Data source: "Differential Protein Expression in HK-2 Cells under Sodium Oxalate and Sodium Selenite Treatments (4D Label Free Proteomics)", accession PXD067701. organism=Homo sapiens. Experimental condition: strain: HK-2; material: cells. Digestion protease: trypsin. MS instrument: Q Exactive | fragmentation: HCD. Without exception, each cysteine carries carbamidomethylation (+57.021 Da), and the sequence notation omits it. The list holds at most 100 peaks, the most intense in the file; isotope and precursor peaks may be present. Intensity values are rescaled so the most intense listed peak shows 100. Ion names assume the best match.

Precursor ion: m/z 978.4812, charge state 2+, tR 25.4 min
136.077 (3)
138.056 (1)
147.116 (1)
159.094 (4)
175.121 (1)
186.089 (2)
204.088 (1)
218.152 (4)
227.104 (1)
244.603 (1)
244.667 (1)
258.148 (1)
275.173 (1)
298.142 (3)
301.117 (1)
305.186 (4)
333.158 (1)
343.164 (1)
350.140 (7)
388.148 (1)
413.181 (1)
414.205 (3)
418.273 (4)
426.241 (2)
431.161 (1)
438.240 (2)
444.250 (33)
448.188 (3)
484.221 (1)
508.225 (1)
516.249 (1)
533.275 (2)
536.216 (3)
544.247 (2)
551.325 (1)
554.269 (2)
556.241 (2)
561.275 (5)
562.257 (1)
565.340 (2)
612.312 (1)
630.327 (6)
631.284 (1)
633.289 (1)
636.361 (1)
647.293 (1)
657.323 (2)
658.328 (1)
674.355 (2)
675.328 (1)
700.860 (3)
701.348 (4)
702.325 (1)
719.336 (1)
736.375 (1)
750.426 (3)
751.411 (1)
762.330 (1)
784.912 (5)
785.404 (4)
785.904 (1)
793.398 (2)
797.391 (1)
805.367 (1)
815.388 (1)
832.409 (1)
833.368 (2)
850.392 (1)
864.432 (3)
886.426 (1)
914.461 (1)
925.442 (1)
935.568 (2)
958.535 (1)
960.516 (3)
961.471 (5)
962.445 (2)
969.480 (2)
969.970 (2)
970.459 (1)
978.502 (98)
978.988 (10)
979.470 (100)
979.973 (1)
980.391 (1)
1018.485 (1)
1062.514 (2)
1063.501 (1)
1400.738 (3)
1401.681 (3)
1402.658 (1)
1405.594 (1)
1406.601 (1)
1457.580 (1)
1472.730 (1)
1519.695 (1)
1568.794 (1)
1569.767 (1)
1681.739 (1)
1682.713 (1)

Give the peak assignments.
147.116 -> y1 +K, 275.173 -> y2 +Q, 438.240 -> y3 +Y, 551.325 -> y4 +I, 797.391 -> y6 +MD, 925.442 -> y7 +Q, 1062.514 -> y8 +H, 700.860 -> y11^2+ +PLQ, 736.375 -> y12^2+ +A, 1568.794 -> y13 +P, 784.912 -> y13^2+, 186.089 -> b2 +GQ, 388.148 -> b4 +SD, 556.241 -> b6 +PA, 516.249 -> b10^2+, 1405.594 -> b13 +QMD, 1681.739 -> b15 +IY, 258.148 -> y2-NH3, 969.480 -> parent-H2O^2+, 969.970 -> parent-NH3^2+, 136.077 -> imm Y, 1406.601 -> b13 isotope

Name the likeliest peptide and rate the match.
* GQSDPAPLQHQMDIYQK 0.99

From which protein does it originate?
Transketolase (TKT, P29401), residues 188 to 204.

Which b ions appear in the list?
b2, b4, b6, b10, b13 and b15.